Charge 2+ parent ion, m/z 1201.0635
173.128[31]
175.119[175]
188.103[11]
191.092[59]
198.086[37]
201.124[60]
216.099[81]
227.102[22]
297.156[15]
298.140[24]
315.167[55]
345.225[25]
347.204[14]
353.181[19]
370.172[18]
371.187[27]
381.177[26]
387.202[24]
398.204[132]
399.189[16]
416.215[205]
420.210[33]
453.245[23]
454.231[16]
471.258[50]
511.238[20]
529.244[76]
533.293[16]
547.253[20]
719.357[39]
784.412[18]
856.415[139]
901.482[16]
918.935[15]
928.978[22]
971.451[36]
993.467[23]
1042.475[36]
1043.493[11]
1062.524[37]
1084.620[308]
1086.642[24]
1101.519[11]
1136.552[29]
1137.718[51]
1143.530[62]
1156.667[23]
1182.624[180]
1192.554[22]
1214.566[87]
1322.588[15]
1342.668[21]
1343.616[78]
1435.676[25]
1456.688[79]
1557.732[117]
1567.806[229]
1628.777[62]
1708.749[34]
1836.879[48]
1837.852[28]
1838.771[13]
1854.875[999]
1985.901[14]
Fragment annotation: 420.210 = y(4); 533.293 = y(5) +I; 719.357 = y(7) +GE; 856.415 = y(8) +H; 971.451 = y(9) +D; 1042.475 = y(10) +A; 1143.530 = y(11) +T; 1214.566 = y(12) +A; 1343.616 = y(13) +E; 1456.688 = y(14) +L; 1557.732 = y(15) +T; 1628.777 = y(16) +A; 1854.875 = y(18) +PE; 1985.901 = y(19) +M; 993.467 = y(19)^2+; 201.124 = b(2) +TV; 315.167 = b(3) +N; 416.215 = b(4) +T; 547.253 = b(5) +M; 1837.852 = y(18)-17; 918.935 = y(18)-18^2+; 297.156 = b(3)-18; 298.140 = b(3)-17; 398.204 = b(4)-18; 399.189 = b(4)-17; 529.244 = b(5)-18; 173.128 = a(2); 1192.554 = p-17^2+; 188.103 = int(NT-28); 198.086 = int(NT-18); 216.099 = int(NT); 227.102 = int(PE)
Proposed peptide: TVNTMPEATLEATADHGEITGDK - 99%
Modifications: none
Precursor error: +0.4 ppm
Share of listed intensity explained: 62%
Termini: one end was not made by the enzyme
Order not shown by the fragments: T1-V2, P6-E7, G17-E18, T20-K23

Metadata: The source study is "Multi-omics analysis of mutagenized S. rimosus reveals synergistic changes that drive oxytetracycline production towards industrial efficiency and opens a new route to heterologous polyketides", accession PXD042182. The sample material stems from Streptomyces rimosus subsp. rimosus. The proteins had been digested by trypsin. Tandem mass spectra were obtained on Q Exactive HF. Multiply charged fragments may be listed at their singly charged m/z, since the data were charge-deconvoluted.